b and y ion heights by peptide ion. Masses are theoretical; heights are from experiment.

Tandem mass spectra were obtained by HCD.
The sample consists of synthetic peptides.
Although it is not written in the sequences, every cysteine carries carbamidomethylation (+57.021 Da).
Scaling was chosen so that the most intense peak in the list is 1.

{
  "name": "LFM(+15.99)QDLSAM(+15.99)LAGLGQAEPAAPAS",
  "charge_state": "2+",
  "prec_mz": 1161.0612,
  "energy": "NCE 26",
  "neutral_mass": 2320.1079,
  "peak_mz": [274.1397,345.1768,513.2667,642.3093,651.2807,764.3647,851.3968,898.4265,922.4339,1068.5320,1069.4692,1139.5691,1182.5533,1253.5905,1310.6119,1423.6960,1679.8131,1808.8557],
  "ab": [1.000,0.167,0.653,0.089,0.059,0.109,0.030,0.079,0.034,0.085,0.114,0.020,0.036,0.166,0.075,0.137,0.069,0.122],
  "label": ["y3","y4","y6","y7","b5","b6","b7","y10","b8","y12","b9","y13","b10","b11","b12","b13","b16","b17"]
}

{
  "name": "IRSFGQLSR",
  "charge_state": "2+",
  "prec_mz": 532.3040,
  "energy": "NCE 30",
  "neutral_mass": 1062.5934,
  "peak_mz": [175.1190,262.1510,270.1924,345.1901,357.2245,375.2350,445.2481,475.7620,560.3151,561.3143,689.3729,707.3835,794.4155,802.4570,889.4890],
  "ab": [0.705,0.063,0.170,0.058,0.038,0.044,0.049,0.397,0.223,0.063,0.276,0.162,1.000,0.207,0.294],
  "label": ["y1","y2","b2","b6++","b3","y3","b8++","y8++","y5","b5","b6","y6","y7","b7","b8"]
}

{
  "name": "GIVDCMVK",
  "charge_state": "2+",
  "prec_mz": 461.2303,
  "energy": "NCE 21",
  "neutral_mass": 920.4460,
  "peak_mz": [147.1128,171.1128,246.1812,270.1812,376.1775,432.7195,537.2524,652.2793,751.3477,775.3477],
  "ab": [0.067,0.224,0.009,0.044,0.203,0.049,0.071,0.310,1.000,0.011],
  "label": ["y1","b2","y2","b3","y6++","y7++","y4","y5","y6","b7"]
}

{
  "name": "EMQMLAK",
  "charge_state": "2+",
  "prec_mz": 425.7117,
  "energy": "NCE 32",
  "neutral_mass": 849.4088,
  "peak_mz": [147.1128,218.1499,261.0904,331.2340,361.1904,389.1489,462.2745,520.1894,590.3331,721.3735],
  "ab": [0.592,1.000,0.008,0.562,0.009,0.034,0.537,0.005,0.308,0.067],
  "label": ["y1","y2","b2","y3","y6++","b3","y4","b4","y5","y6"]
}

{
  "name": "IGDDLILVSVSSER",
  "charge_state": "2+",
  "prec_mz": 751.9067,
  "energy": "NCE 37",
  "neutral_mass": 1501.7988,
  "peak_mz": [171.1128,175.1190,286.1397,304.1616,391.1936,401.1667,478.2256,514.2507,577.2940,609.3405,627.3348,664.3260,763.3945,876.4785,989.5626,1102.6466,1217.6736,1332.7006,1389.7220],
  "ab": [0.052,0.200,0.088,0.024,0.042,0.481,0.122,0.235,0.095,0.021,0.070,0.519,0.546,1.000,0.543,0.103,0.062,0.031,0.091],
  "label": ["b2","y1","b3","y2","y3","b4","y4","b5","y5","y11++","b6","y6","y7","y8","y9","y10","y11","y12","y13"]
}

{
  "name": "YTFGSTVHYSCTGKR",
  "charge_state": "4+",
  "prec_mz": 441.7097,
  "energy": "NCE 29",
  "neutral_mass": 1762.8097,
  "peak_mz": [175.1190,265.1183,336.8275,360.2354,403.5329,432.5435,436.2082,451.5507,461.2831,500.5735,504.7376,554.2719,604.7957,621.3137,648.3117,676.8224,708.3458,750.3566,871.4091,1008.4680],
  "ab": [0.179,0.102,0.037,0.039,0.035,0.059,0.111,0.147,0.030,0.185,0.310,0.195,0.247,0.076,0.329,1.000,0.156,0.088,0.153,0.100],
  "label": ["y1","b2","y8+++","y3","y10+++","y11+++","y7++","y12+++","y4","y13+++","y8++","y9++","y10++","y5","y11++","y12++","y6","y13++","y7","y8"]
}

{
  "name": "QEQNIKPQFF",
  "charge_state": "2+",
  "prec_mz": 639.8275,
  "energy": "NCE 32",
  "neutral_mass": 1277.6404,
  "peak_mz": [166.0863,258.1085,313.1547,386.1670,441.2133,500.2100,538.2660,557.2880,613.2940,666.3610,779.4450,838.4418,893.4880,966.5003,1021.5466],
  "ab": [1.000,0.316,0.426,0.096,0.051,0.127,0.980,0.088,0.088,0.862,0.107,0.080,0.171,0.040,0.104],
  "label": ["y1","b2","y2","b3","y3","b4","y4","b9++","b5","y5","y6","b7","y7","b8","y8"]
}

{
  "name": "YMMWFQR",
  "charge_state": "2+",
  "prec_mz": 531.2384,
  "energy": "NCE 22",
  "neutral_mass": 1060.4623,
  "peak_mz": [175.1190,295.1111,303.1775,318.6663,384.1865,426.1516,449.7068,450.2459,612.2309,636.3253,759.2993,767.3657,887.3578,898.4062],
  "ab": [0.038,0.467,0.037,0.003,0.109,0.084,0.037,0.175,0.028,0.371,0.009,1.000,0.008,0.119],
  "label": ["y1","b2","y2","y4++","y5++","b3","y6++","y3","b4","y4","b5","y5","b6","y6"]
}

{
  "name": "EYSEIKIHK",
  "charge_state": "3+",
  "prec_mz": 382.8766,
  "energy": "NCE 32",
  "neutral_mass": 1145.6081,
  "peak_mz": [147.1128,284.1717,319.7210,384.2423,397.2558,427.7584,509.2900,525.3508,638.4348,767.4774],
  "ab": [0.597,0.443,0.250,0.067,0.359,1.000,0.145,0.429,0.279,0.069],
  "label": ["y1","y2","y5++","y6++","y3","y7++","y8++","y4","y5","y6"]
}

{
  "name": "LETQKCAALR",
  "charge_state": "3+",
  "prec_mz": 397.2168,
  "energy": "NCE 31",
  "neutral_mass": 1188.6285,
  "peak_mz": [175.1190,243.1339,288.2030,295.6576,359.2401,359.7051,423.7343,430.2773,474.2582,538.7795,590.3079,718.4028,846.4614],
  "ab": [0.211,0.165,0.111,0.006,0.222,0.183,0.032,0.468,0.223,0.124,1.000,0.768,0.100],
  "label": ["y1","b2","y2","y5++","y3","y6++","y7++","y4","y8++","y9++","y5","y6","y7"]
}

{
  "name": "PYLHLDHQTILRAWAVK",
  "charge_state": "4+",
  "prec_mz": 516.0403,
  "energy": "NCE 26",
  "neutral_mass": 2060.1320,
  "peak_mz": [147.1128,159.1128,261.1234,369.1857,370.1923,374.2074,395.9083,438.7218,441.5946,478.8056,479.9369,496.6088,502.7511,511.2664,517.6316,529.3295,563.3179,574.3348,582.3143,593.3588,601.0126,605.9933,639.0161,655.3670,661.8882,666.3589,719.4017,739.3774,775.9437,844.4732,872.9677,876.4363,908.4863],
  "ab": [0.372,0.030,0.226,0.026,0.098,0.085,0.029,0.064,0.243,0.036,0.062,0.028,0.127,0.143,0.131,0.231,0.539,0.038,0.064,0.218,0.860,0.368,0.109,1.000,0.165,0.118,0.181,0.128,0.207,0.061,0.069,0.077,0.260],
  "label": ["y1","y3++","b2","b9+++","b6++","b3","y10+++","b7++","y11+++","y8++","y12+++","b12+++","b8++","b4","y13+++","y9++","y14+++","y5","b14+++","y10++","y15+++","b15+++","b16+++","y16+++","y11++","b11++","y12++","b6","y13++","y14++","b14++","b7","b15++"]
}

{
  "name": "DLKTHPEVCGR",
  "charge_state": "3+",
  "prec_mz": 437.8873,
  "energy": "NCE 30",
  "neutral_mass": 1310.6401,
  "peak_mz": [175.1190,229.1183,232.1404,298.1635,357.2133,359.1711,392.1711,411.2112,427.7005,458.2609,478.2244,491.2395,542.2719,595.3198,620.2820,717.3348,854.3937,955.4414],
  "ab": [0.055,0.039,0.021,0.014,0.017,0.968,0.215,0.055,0.228,0.051,0.207,0.568,0.565,0.166,0.441,1.000,0.072,0.021],
  "label": ["y1","b2","y2","b5++","b3","y6++","y3","b7++","y7++","b4","y8++","y4","y9++","b5","y5","y6","y7","y8"]
}